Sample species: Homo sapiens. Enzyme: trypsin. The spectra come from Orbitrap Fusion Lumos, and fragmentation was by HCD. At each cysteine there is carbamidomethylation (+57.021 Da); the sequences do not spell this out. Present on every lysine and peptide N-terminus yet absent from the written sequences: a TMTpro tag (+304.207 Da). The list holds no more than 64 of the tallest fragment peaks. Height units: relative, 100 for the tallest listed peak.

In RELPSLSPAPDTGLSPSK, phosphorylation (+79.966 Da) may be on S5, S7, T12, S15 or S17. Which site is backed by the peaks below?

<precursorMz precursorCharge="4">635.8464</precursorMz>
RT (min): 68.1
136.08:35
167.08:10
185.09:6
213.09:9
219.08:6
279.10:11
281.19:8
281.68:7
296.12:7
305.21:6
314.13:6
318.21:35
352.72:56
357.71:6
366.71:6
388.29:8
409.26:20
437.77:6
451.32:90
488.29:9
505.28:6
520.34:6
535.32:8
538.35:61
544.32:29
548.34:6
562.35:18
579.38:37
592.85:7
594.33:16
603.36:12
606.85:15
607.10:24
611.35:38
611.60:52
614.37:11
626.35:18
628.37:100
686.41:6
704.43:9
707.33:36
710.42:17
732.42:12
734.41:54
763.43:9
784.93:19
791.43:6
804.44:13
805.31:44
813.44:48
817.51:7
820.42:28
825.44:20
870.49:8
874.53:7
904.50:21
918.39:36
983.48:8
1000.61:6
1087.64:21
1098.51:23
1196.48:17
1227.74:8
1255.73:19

Placement on S15 fits y3++ at 318.21 and y2 at 538.35; placement on S17 does not. There is a fit between b12++ at 784.93 and b13++ at 813.44 and S15, and none between b12++ at 784.93 and b13++ at 813.44 and T12. Ion evidence (b9++ at 628.37, b11++ at 734.41 and b13++ at 813.44) fits S15, not S7. The peptide is RELPSLSPAPDTGLS[Phospho]PSK; the site is S15.

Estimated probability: 99%
Annotation: 451.32: y1, 538.35: y2, 318.21: y3++, 1000.61: b6, 1087.64: b7, 544.32: b7++, 592.85: b8++, 1255.73: b9, 628.37: b9++, 734.41: b11++, 784.93: b12++, 813.44: b13++, 520.34: y2-H2O, 704.43: y4-H3PO4, 352.72: y4-H3PO4++, 817.51: y5-H3PO4, 409.26: y5-H3PO4++, 874.53: y6-H3PO4, 437.77: y6-H3PO4++, 488.29: y7-H3PO4++, 594.33: y9-H3PO4++, 686.41: b3-NH3, 535.32: b7-H2O++, 804.44: b13-H2O++, 904.50: b15-H3PO4++, 1227.74: a9, 611.35: precursor-H3PO4++++, 167.08: internal PS-H2O, 185.09: internal PS, 213.09: internal PD, 296.12: internal PDT-H2O, 314.13: internal PDT, 305.21: whole tag, 611.60: precursor-H3PO4++++ M+1